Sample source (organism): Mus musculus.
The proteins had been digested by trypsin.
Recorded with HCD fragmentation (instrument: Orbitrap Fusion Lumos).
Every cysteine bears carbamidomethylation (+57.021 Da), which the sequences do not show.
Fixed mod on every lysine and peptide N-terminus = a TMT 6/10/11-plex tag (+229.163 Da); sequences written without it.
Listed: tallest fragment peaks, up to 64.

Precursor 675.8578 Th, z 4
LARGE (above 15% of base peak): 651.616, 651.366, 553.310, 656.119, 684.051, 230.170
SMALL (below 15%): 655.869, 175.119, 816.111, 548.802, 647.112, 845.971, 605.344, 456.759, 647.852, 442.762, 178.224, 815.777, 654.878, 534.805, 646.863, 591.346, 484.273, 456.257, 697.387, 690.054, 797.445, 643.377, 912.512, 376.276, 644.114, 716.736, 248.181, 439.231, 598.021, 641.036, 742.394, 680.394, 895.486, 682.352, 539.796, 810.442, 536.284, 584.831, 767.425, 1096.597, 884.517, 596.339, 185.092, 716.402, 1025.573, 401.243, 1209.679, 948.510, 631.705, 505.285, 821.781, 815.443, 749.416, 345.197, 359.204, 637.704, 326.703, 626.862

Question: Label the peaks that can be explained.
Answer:
175.119	y_1 +R
359.204	y_3 +PS
456.257	y_4 +P
553.310	y_5 +P
682.352	y_6 +E
584.831	y_8++ +KE
345.197	b_1 +D
912.512	b_6
456.759	b_6++
505.285	b_7++ +P
1096.597	b_8 +S
548.802	b_8++
1209.679	b_9 +L
605.344	b_9++
654.878	b_10++ +V
439.231	y_4-NH3
536.284	y_5-NH3
647.852	y_10-H3PO4++
697.387	y_11-H3PO4++
797.445	y_13-H3PO4++
845.971	y_14-H3PO4++
484.273	b_2-NH3
680.394	b_4-NH3
767.425	b_5-NH3
895.486	b_6-NH3
539.796	b_8-H2O++
596.339	b_9-H2O++
1025.573	b_15-H3PO4++
884.517	a_6
651.366	prec-H3PO4++++
185.092	internal PS
230.170	tag ion
651.616	prec-H3PO4++++ iso1

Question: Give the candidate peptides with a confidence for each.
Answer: DRPVSQPSLVGS[Phospho]KEEPPPSR (99%)